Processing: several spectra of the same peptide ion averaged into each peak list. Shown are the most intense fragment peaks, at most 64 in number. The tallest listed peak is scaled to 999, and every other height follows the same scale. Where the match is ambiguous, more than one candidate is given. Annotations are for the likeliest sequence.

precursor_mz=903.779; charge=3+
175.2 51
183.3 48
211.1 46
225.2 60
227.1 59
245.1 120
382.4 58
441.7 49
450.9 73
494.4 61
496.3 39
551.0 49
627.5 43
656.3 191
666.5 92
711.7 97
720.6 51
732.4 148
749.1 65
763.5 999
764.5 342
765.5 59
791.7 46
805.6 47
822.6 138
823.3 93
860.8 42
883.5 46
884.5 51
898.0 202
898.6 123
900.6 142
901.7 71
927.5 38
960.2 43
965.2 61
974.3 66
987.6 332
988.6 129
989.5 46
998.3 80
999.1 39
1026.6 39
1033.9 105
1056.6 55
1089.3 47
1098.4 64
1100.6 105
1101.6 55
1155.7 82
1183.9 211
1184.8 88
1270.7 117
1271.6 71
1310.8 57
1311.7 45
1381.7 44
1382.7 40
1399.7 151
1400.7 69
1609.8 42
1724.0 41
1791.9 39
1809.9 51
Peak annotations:
175.2 → y1
227.1 → b2-H2O
245.1 → b2
382.4 → y7^2
494.4 → y9^2
496.3 → y4
551.0 → y10^2
656.3 → y12^2
666.5 → y6
711.7 → y13-H2O^2
720.6 → y13^2
732.4 → y20^3
749.1 → b14^2
763.5 → y7
764.5 → y7 M+1
805.6 → b15^2
822.6 → y23^3
898.0 → parent-H2O^3
900.6 → y8
901.7 → y8 M+1
965.2 → b18-H2O^2
974.3 → b18^2
987.6 → y9
988.6 → y9 M+1
998.3 → y18^2
1033.9 → y19^2
1056.6 → b10
1100.6 → y10
1101.6 → y10 M+1
1183.9 → y22^2
1270.7 → b12
1271.6 → b12 M+1
1310.8 → y12
1311.7 → y12 M+1
1381.7 → b13-H2O
1399.7 → b13
1400.7 → b13 M+1
1609.8 → b15
1791.9 → b17-H2O
1809.9 → b17
Candidate: EDVGDQAANRVDEPLISHPGLASYR
Assignment confidence: 0.99
Protein match: Anthocyanidin 3-O-glucosyltransferase (BZ1, P16165)
Location: 169-193
Residues the ladder does not order: E1-D2, G4-D5, A8-R10, V11-D12, G20-L21, A22-Y24

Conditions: Species of origin: Zea mays. These are HCD spectra. MS2 resolution: low (0.5 m/z tolerance).